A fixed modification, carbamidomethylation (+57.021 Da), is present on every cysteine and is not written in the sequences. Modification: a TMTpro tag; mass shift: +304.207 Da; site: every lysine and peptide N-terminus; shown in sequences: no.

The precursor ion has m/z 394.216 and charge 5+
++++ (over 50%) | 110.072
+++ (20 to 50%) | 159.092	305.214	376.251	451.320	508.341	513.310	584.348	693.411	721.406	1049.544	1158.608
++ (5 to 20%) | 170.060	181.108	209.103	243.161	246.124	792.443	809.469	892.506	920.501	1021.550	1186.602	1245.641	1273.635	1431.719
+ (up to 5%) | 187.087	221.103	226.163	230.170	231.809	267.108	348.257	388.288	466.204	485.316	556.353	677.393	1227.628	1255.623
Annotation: 451.320 -> y1 +K, 226.163 -> y1^2, 508.341 -> y2 +G, 376.251 -> b1 +A, 513.310 -> b2 +H, 584.348 -> b3 +A, 721.406 -> b4 +H, 792.443 -> b5 +A, 920.501 -> b6 +Q, 1049.544 -> b7 +E, 1186.602 -> b8 +H, 1273.635 -> b9 +S, 677.393 -> y3-17, 1255.623 -> b9-18, 348.257 -> a1, 485.316 -> a2, 556.353 -> a3, 693.411 -> a4, 892.506 -> a6, 1021.550 -> a7, 1158.608 -> a8, 1245.641 -> a9, 181.108 -> internal HA-28, 209.103 -> internal HA, 267.108 -> internal EH, 466.204 -> internal HAQE, 110.072 -> imm. H, 159.092 -> imm. W, 305.214 -> cleaved tag
Suggested sequence: AHAHAQEHSWGK (high, 99%)
Calculated monoisotopic mass: 1966.0419 Da; Cleavages seen: 11 of 11; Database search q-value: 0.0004; Organism: Python bivittatus; Neutral mass: 1966.044 Da

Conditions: Sample origin: Python bivittatus. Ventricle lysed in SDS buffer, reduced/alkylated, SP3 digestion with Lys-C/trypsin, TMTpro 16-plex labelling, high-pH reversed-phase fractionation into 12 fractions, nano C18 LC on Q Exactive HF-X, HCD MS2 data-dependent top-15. Conditions of this sample: material: heart ventricle tissue; mixed: pooled feeding timepoints (TMT multiplex). Peptides were produced with trypsin as the protease. The mass spectrometer used for acquisition was Q Exactive HF-X. Where isotope peaks gave a fragment's charge, it was converted to its singly charged m/z.